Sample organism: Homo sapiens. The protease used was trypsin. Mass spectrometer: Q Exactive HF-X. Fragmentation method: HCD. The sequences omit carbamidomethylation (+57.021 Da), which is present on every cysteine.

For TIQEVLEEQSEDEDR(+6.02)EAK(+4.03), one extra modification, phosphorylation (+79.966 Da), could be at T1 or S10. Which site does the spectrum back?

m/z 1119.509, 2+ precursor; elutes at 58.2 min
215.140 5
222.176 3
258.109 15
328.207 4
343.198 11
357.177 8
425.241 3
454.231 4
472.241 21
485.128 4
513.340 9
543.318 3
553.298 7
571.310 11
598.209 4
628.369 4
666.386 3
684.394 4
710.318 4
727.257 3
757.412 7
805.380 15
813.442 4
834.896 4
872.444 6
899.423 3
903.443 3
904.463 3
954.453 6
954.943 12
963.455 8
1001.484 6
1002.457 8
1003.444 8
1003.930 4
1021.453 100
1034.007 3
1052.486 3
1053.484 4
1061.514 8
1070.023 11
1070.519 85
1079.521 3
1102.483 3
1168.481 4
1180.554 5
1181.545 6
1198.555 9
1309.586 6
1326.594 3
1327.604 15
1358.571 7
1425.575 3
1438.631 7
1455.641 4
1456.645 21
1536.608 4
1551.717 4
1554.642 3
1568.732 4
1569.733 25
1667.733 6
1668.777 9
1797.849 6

Answer: S10 (TIQEVLEEQS(+79.97)EDEDR(+6.02)EAK(+4.03)). Placement on S10 fits b3 at 343.198, b4 at 472.241 and b5 at 571.310; placement on T1 does not.

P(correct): 99%
Peak assignments: 215.14: b2, 222.18: y2, 258.11: int(QE), 343.20: b3, 357.18: int(QEV), 454.23: b4-H2O, 472.24: b4, 513.34: y4, 543.32: a5, 553.30: b5-H2O, 571.31: b5, 628.37: y5, 666.39: b6-H2O, 684.39: b6, 757.41: y6, 813.44: b7, 834.90: y14-H3PO4++, 872.44: y7, 899.42: y15-H3PO4++, 963.46: y16-H3PO4++, 1001.48: y8, 1003.44: y16-H2O++, 1003.93: y16-NH3++, 1168.48: y9, 1198.56: y10-H3PO4, 1327.60: y11-H3PO4, 1425.58: y11, 1456.65: y12-H3PO4, 1536.61: y12-H2O, 1554.64: y12, 1569.73: y13-H3PO4, 1667.73: y13, 1797.85: y15-H3PO4